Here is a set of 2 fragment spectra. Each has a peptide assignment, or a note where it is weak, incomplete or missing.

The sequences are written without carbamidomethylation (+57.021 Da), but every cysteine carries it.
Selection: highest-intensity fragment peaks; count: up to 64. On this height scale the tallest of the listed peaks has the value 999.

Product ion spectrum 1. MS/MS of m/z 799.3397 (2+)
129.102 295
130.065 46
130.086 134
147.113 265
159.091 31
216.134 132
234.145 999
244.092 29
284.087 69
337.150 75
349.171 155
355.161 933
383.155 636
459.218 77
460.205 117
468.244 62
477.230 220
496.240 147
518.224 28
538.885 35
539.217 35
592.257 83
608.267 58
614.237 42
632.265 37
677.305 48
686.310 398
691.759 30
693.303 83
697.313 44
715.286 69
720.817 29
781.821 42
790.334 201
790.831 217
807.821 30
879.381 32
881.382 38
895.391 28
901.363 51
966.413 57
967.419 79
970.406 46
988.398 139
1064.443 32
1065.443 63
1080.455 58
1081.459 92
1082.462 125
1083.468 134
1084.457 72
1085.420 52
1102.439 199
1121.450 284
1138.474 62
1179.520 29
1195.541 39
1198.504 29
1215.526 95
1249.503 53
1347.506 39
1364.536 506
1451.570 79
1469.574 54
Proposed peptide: no peptide assigned

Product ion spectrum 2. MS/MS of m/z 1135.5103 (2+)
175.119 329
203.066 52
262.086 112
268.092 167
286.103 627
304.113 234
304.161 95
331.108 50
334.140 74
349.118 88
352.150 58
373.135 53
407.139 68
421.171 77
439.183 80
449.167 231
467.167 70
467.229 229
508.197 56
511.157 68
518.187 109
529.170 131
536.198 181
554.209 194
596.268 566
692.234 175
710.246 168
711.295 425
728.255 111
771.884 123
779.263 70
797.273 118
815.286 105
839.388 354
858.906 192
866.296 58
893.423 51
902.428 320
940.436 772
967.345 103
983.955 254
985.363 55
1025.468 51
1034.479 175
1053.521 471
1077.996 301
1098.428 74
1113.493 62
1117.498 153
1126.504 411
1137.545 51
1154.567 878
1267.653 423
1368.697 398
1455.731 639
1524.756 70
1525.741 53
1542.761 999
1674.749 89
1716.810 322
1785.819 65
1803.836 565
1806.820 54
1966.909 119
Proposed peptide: unassigned

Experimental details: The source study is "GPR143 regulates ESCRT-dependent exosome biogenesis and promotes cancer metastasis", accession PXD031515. Species: Homo sapiens. The instrument used was Q Exactive.